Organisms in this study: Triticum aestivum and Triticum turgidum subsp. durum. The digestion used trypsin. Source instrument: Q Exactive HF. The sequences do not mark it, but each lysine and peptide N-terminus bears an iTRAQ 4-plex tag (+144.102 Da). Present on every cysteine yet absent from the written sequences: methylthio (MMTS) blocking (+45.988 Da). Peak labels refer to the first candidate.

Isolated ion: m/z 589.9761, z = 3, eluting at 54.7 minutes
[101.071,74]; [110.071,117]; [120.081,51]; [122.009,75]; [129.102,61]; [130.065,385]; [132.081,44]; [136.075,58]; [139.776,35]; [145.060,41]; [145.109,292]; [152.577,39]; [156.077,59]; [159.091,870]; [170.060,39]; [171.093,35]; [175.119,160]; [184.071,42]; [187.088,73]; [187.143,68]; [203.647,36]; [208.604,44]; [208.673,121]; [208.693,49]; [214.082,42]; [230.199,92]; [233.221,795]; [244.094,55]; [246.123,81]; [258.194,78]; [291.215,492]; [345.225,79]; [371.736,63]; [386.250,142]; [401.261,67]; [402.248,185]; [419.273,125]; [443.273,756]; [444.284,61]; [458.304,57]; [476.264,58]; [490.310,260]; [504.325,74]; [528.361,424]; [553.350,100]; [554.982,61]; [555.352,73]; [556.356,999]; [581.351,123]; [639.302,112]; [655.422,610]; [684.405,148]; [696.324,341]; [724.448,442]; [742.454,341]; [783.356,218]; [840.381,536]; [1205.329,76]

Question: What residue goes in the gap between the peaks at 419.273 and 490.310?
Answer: The gap amounts to 71.037; the matching residue is alanine (A) at residue mass 71.037.

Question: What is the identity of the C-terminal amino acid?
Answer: Lysine, K.

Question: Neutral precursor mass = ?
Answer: 1766.906 Da, where the mass equals 3 times (m/z − 1.00728).

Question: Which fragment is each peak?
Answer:
- imm Q, 101.071
- internal GS, 145.060
- whole tag, 145.109
- imm W, 159.091
- a1, 230.199
- b1, 258.194
- y1, 291.215
- b2, 386.250
- y2-H2O, 401.261
- y2-NH3, 402.248
- y2, 419.273
- b3, 443.273
- y3, 490.310
- a4, 528.361
- b4, 556.356
- y4, 639.302
- b5, 655.422
- y5, 696.324
- b6-H2O, 724.448
- b6, 742.454
- y6, 783.356
- y7, 840.381

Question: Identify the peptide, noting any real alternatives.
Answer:
#1 LQGIVSWGSGCAQK 0.99

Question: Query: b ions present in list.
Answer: b1, b2, b3, b4, b5 and b6.

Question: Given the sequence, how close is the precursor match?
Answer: With a calculated m/z of 589.9757, the error comes to +0.8 ppm.